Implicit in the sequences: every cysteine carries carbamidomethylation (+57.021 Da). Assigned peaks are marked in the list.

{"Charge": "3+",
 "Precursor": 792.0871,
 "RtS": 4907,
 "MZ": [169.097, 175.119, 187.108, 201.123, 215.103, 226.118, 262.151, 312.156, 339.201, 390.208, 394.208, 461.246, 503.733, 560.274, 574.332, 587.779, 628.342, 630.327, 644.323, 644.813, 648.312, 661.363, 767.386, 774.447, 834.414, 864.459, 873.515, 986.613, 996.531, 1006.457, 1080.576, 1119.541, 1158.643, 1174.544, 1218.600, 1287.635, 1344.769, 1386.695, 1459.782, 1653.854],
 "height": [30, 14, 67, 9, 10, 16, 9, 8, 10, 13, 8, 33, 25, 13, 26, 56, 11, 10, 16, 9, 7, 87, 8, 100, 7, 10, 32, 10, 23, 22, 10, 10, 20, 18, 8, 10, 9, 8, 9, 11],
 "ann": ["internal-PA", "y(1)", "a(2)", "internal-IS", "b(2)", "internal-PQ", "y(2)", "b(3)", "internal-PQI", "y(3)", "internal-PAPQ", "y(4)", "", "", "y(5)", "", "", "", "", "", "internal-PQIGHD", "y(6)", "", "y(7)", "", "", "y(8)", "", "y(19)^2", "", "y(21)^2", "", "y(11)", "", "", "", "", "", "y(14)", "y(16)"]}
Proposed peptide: DVPAPQIGHDSVGDLVISLAQSR
Estimated confidence: 99%
Competing matches: none
Modified residues: none; Formula: C102H168N30O35; Precursor error: +4.5 ppm; Explained intensity: 68%; Cleavages seen: 14 of 22; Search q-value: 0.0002; Taxon: Dreissena polymorpha; Precursor neutral mass: 2373.239 Da; Order not shown by the fragments: D1-V2, P5-I7, G8-H9, D10-V12, G13-L15

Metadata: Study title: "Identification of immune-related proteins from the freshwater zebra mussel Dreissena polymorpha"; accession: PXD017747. Biological source: Dreissena polymorpha. Proteolysis was carried out with trypsin. Which instrument? Q Exactive HF.